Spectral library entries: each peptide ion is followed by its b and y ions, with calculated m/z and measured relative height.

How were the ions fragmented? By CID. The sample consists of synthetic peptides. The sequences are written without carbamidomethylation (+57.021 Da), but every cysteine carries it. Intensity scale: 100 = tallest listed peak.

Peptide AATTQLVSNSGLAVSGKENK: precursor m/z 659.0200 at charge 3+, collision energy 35
- 244.13;3 = b(3)
- 261.16;3 = y(2)
- 331.68;2 = y(6)^2
- 345.18;2 = b(4)
- 381.21;1 = y(7)^2
- 416.73;2 = y(8)^2
- 473.24;7 = b(5)
- 501.78;2 = y(10)^2
- 518.29;2 = y(4)
- 545.30;5 = y(11)^2
- 575.31;2 = y(5)
- 586.32;15 = b(6)
- 602.32;20 = y(12)^2
- 645.84;50 = y(13)^2
- 662.35;1 = y(6)
- 685.39;7 = b(7)
- 695.37;53 = y(14)^2
- 751.91;100 = y(15)^2
- 761.42;2 = y(7)
- 772.42;5 = b(8)
- 815.94;68 = y(16)^2
- 832.45;3 = y(8)
- 857.95;5 = b(18)^2
- 866.47;41 = y(17)^2
- 916.99;35 = y(18)^2

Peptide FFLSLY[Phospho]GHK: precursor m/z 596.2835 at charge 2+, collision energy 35
- 295.14;58 = b(2)
- 341.19;8 = y(3)
- 349.16;1 = y(5)^2
- 392.67;2 = y(6)^2
- 408.23;12 = b(3)
- 449.22;37 = y(7)^2
- 495.26;7 = b(4)
- 523.23;13 = b(8)^2
- 584.22;28 = y(4)
- 608.34;2 = b(5)
- 697.31;27 = y(5)
- 784.34;100 = y(6)
- 851.37;4 = b(6)
- 897.42;78 = y(7)
- 1044.49;2 = y(8)
- 1045.45;7 = b(8)

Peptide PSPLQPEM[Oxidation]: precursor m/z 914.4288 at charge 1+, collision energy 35
- 295.10;4 = y(2)
- 392.15;53 = y(3)
- 395.23;5 = b(4)
- 520.21;12 = y(4)
- 523.29;84 = b(5)
- 620.34;4 = b(6)
- 633.29;2 = y(5)
- 730.34;100 = y(6)
- 749.38;83 = b(7)
- 817.38;4 = y(7)

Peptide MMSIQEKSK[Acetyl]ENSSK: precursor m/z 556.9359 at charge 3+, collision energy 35
- 263.09;6 = b(2)
- 350.12;1 = b(3)
- 435.22;1 = y(4)
- 475.25;2 = y(8)^2
- 539.77;3 = y(9)^2
- 603.80;9 = y(10)^2
- 660.34;6 = y(11)^2
- 703.86;100 = y(12)^2
- 761.85;1 = b(13)^2
- 769.38;30 = y(13)^2
- 821.40;1 = y(7)

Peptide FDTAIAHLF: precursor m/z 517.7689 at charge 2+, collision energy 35
- 166.09;80 = y(1)
- 244.14;2 = y(4)^2
- 263.10;16 = b(2)
- 279.17;17 = y(2)
- 300.68;4 = y(5)^2
- 336.20;5 = y(6)^2
- 364.15;15 = b(3)
- 378.69;14 = b(7)^2
- 386.72;20 = y(7)^2
- 416.23;14 = y(3)
- 435.19;100 = b(4)
- 444.23;34 = y(8)^2
- 487.27;48 = y(4)
- 548.27;14 = b(5)
- 600.35;21 = y(5)
- 619.31;18 = b(6)
- 671.39;15 = y(6)
- 756.37;18 = b(7)
- 772.44;28 = y(7)
- 869.45;86 = b(8)
- 887.46;4 = y(8)

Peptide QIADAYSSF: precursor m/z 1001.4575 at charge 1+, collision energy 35
- 313.19;4 = b(3)
- 340.15;2 = y(3)
- 428.21;13 = b(4)
- 499.25;37 = b(5)
- 503.21;17 = y(4)
- 574.25;9 = y(5)
- 662.31;93 = b(6)
- 689.28;24 = y(6)
- 749.35;70 = b(7)
- 760.31;39 = y(7)
- 836.38;100 = b(8)

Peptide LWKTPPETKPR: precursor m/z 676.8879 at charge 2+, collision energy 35
- 272.17;6 = y(2)
- 300.17;14 = b(2)
- 313.69;4 = b(5)^2
- 315.68;3 = y(5)^2
- 364.21;3 = y(6)^2
- 400.27;2 = y(3)
- 412.73;7 = y(7)^2
- 426.73;5 = b(7)^2
- 428.27;12 = b(3)
- 463.26;2 = y(8)^2
- 477.26;2 = b(8)^2
- 501.31;7 = y(4)
- 527.31;17 = y(9)^2
- 529.31;38 = b(4)
- 589.83;6 = b(10)^2
- 620.35;11 = y(10)^2
- 626.37;3 = b(5)
- 630.36;4 = y(5)
- 727.41;5 = y(6)
- 824.46;100 = y(7)
- 852.46;3 = b(7)
- 925.51;42 = y(8)
- 1053.61;9 = y(9)
- 1178.66;3 = b(10)

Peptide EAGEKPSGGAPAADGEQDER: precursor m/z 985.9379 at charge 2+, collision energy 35
- 304.16;11 = y(2)
- 419.19;1 = y(3)
- 515.25;3 = b(5)
- 547.25;8 = y(4)
- 579.75;2 = y(11)^2
- 608.27;2 = y(12)^2
- 612.30;1 = b(6)
- 636.78;3 = y(13)^2
- 648.30;2 = b(15)^2
- 699.33;2 = b(7)
- 728.82;3 = y(15)^2
- 733.31;90 = y(6)
- 792.87;29 = y(16)^2
- 813.37;4 = b(9)
- 848.34;14 = y(7)
- 857.39;8 = y(17)^2
- 884.41;10 = b(10)
- 885.90;17 = y(18)^2
- 898.88;4 = b(19)^2
- 919.38;12 = y(8)
- 921.42;42 = y(19)^2
- 1087.47;61 = y(10)
- 1123.54;2 = b(13)
- 1158.50;4 = y(11)
- 1215.52;4 = y(12)
- 1238.56;39 = b(14)
- 1272.55;6 = y(13)
- 1424.63;3 = b(16)
- 1456.63;100 = y(15)
- 1667.71;16 = b(18)
- 1796.76;3 = b(19)

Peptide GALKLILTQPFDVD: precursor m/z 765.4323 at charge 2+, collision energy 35
- 233.11;7 = y(2)
- 348.14;4 = y(3)
- 355.25;2 = b(7)^2
- 370.24;1 = b(4)
- 483.33;4 = b(5)
- 495.21;4 = y(4)
- 592.26;100 = y(5)
- 596.41;46 = b(6)
- 644.86;1 = y(11)^2
- 649.38;12 = b(12)^2
- 698.91;65 = b(13)^2
- 701.40;4 = y(12)^2
- 709.50;66 = b(7)
- 720.32;41 = y(6)
- 736.92;6 = y(13)^2
- 810.54;54 = b(8)
- 821.37;41 = y(7)
- 934.45;37 = y(8)
- 938.60;89 = b(9)
- 1035.66;4 = b(10)
- 1047.54;4 = y(9)
- 1160.62;3 = y(10)
- 1182.72;17 = b(11)
- 1297.75;8 = b(12)

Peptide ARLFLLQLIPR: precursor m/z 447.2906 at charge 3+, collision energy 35
- 175.12;2 = y(1)
- 249.67;6 = y(4)^2
- 272.17;26 = y(2)
- 301.19;2 = b(5)^2
- 313.70;27 = y(5)^2
- 357.74;43 = b(6)^2
- 370.24;8 = y(6)^2
- 385.26;45 = y(3)
- 421.77;100 = b(7)^2
- 426.79;8 = y(7)^2
- 478.31;73 = b(8)^2
- 488.30;2 = b(4)
- 498.34;66 = y(4)
- 500.32;1 = y(8)^2
- 534.85;14 = b(9)^2
- 556.86;2 = y(9)^2
- 583.38;1 = b(10)^2
- 601.38;18 = b(5)
- 626.40;24 = y(5)
- 714.47;23 = b(6)
- 842.52;9 = b(7)
- 955.61;2 = b(8)

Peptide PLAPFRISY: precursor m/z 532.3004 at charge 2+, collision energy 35
- 182.08;25 = y(1)
- 211.14;11 = b(2)
- 341.71;2 = b(6)^2
- 379.23;9 = b(4)
- 382.20;4 = y(3)
- 391.71;4 = y(6)^2
- 398.25;4 = b(7)^2
- 427.23;68 = y(7)^2
- 441.76;100 = b(8)^2
- 483.77;1 = y(8)^2
- 526.30;3 = b(5)
- 538.30;4 = y(4)
- 682.40;10 = b(6)
- 685.37;2 = y(5)
- 782.42;6 = y(6)
- 853.46;33 = y(7)
- 882.52;43 = b(8)

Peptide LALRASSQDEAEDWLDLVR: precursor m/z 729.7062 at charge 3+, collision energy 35
- 274.19;14 = y(2)
- 387.27;18 = y(3)
- 401.23;4 = y(6)^2
- 414.24;2 = b(8)^2
- 454.31;5 = b(4)
- 458.75;3 = y(7)^2
- 471.75;7 = b(9)^2
- 502.30;90 = y(4)
- 523.27;4 = y(8)^2
- 525.35;3 = b(5)
- 536.28;29 = b(10)^2
- 558.79;9 = y(9)^2
- 571.79;44 = b(11)^2
- 612.38;10 = b(6)
- 615.38;76 = y(5)
- 623.31;2 = y(10)^2
- 636.31;48 = b(12)^2
- 680.82;5 = y(11)^2
- 693.83;74 = b(13)^2
- 699.41;7 = b(7)
- 744.85;2 = y(12)^2
- 786.87;65 = b(14)^2
- 788.37;20 = y(13)^2
- 801.46;42 = y(6)
- 827.47;12 = b(8)
- 831.88;2 = y(14)^2
- 843.41;79 = b(15)^2
- 900.92;43 = b(16)^2
- 916.49;55 = y(7)
- 942.50;9 = b(9)
- 945.45;5 = y(16)^2
- 957.47;45 = b(17)^2
- 1002.00;4 = y(17)^2
- 1007.00;100 = b(18)^2
- 1037.51;3 = y(18)^2
- 1045.53;31 = y(8)
- 1071.54;12 = b(10)
- 1116.57;13 = y(9)
- 1142.58;8 = b(11)
- 1245.61;1 = y(10)
- 1271.62;4 = b(12)
- 1386.65;4 = b(13)